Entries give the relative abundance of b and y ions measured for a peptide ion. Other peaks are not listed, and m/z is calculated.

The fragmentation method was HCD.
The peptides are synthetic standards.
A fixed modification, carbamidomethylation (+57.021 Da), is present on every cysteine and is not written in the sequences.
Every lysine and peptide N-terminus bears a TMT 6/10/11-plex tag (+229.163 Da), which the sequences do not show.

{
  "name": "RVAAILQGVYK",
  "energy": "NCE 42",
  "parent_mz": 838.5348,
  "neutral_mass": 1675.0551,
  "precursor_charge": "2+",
  "data": [[370.753,35,"b5²⁺"],[376.276,743,"y1"],[386.271,534,"b1"],[427.295,46,"b6²⁺"],[485.340,70,"b2"],[491.324,93,"b7²⁺"],[519.835,116,"b8²⁺"],[539.339,999,"y2"],[556.377,81,"b3"],[627.414,174,"b4"],[638.407,93,"y3"],[695.429,256,"y4"],[740.498,116,"b5"],[823.488,116,"y5"],[853.582,105,"b6"],[936.572,163,"y6"],[1038.662,93,"b8"],[1120.693,116,"y8"],[1137.731,35,"b9"],[1191.730,46,"y9"],[1300.794,70,"b10"]]
}

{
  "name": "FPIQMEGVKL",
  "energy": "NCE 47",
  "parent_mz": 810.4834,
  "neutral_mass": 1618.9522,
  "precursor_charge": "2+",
  "data": [[377.239,999,"b1"],[474.291,230,"b2"],[489.360,390,"y2"],[587.375,150,"b3"],[588.428,70,"y3"],[645.450,230,"y4"],[715.434,150,"b4"],[774.492,90,"y5"],[846.474,40,"b5"],[905.533,70,"y6"],[975.517,40,"b6"],[1032.539,40,"b7"],[1243.728,30,"y9"]]
}

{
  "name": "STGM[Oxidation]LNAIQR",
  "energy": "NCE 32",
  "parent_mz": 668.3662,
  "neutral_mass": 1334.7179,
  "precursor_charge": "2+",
  "data": [[175.119,509,"y1"],[303.178,60,"y2"],[317.202,230,"b1"],[416.262,30,"y3"],[418.250,110,"b2"],[475.271,50,"b3"],[487.299,60,"y4"],[601.342,999,"y5"],[622.307,110,"b4"],[714.426,100,"y6"],[735.391,70,"b5"],[849.434,70,"b6"],[861.461,20,"y7"],[918.483,40,"y8"],[920.471,220,"b7"],[1019.530,90,"y9"],[1033.555,140,"b8"],[1161.614,100,"b9"]]
}